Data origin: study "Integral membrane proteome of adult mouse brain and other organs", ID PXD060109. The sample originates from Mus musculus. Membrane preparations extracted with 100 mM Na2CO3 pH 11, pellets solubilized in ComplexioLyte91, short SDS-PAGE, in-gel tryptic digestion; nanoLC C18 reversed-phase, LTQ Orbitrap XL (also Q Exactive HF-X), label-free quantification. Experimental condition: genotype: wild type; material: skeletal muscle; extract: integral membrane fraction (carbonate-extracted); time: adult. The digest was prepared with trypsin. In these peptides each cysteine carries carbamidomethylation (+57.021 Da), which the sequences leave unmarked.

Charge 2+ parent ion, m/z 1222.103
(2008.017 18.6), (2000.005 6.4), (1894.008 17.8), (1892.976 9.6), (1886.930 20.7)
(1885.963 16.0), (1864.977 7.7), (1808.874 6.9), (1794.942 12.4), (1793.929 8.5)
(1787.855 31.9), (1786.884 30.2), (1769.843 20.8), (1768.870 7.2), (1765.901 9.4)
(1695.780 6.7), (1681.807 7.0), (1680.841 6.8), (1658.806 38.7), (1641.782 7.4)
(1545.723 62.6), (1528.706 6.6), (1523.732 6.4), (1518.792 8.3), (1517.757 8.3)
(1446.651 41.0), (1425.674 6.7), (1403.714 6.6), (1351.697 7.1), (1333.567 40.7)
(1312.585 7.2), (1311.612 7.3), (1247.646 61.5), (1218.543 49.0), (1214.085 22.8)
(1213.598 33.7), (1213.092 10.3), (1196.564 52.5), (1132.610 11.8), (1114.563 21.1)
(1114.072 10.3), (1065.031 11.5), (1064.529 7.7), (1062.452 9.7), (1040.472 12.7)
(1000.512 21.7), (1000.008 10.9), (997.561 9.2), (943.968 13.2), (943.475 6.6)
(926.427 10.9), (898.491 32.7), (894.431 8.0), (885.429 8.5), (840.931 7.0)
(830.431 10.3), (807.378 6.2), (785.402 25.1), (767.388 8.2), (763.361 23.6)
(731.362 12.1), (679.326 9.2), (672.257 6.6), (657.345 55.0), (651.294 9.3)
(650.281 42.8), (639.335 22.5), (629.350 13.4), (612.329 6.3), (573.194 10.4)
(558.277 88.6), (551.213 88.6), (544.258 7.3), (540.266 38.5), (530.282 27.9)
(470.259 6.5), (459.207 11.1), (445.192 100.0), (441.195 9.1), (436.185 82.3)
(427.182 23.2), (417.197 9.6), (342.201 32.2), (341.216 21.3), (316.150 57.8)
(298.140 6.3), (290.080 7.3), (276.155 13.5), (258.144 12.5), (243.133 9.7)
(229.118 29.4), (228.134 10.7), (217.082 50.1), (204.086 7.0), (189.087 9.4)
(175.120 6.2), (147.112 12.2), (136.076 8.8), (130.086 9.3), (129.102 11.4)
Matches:
* SEVELVQIVIDGVNYLVDCEK, carrying a sodium ion in place of a proton (+21.982 Da) at an undetermined site (prob. 90%)
Protein's organism: Mus musculus | Observed mass: 2442.191 Da
Fragment assignments:
y1-H2O: 129.102
y1-NH3: 130.086
imm(Y): 136.076
y1: 147.112
a2: 189.087
b2: 217.082
internal VQ: 228.134
internal EV: 229.118
internal EL: 243.133
y2-H2O: 258.144
y2: 276.155
internal CE: 290.080
b3-H2O: 298.140
b3: 316.150
internal LVQ: 341.216
internal VEL: 342.201
a4: 417.197
b4-H2O: 427.182
y3: 436.185
b4: 445.192
internal ELVQ: 470.259
a5: 530.282
b5-H2O: 540.266
y4: 551.213
b5: 558.277
a6: 629.350
b6-H2O: 639.335
y5: 650.281
b6: 657.345
y6: 763.361
b7-H2O: 767.388
b7: 785.402
y15-NH3²⁺: 885.429
b8: 898.491
y7: 926.427
y16²⁺: 943.475
b9: 997.561
y17²⁺: 1000.008
y17²⁺ isotope: 1000.512
y8: 1040.472
y18²⁺: 1064.529
y18²⁺ isotope: 1065.031
y19²⁺: 1114.072
y10: 1196.564
precursor-H2O²⁺: 1213.092
precursor-NH3²⁺: 1213.598
b11: 1247.646
y11: 1333.567
y12: 1446.651
y13-NH3: 1528.706
y13: 1545.723
y14-NH3: 1641.782
y14: 1658.806
b15: 1680.841
y15-NH3: 1769.843
b16: 1793.929
b16 isotope: 1794.942
b18: 2008.017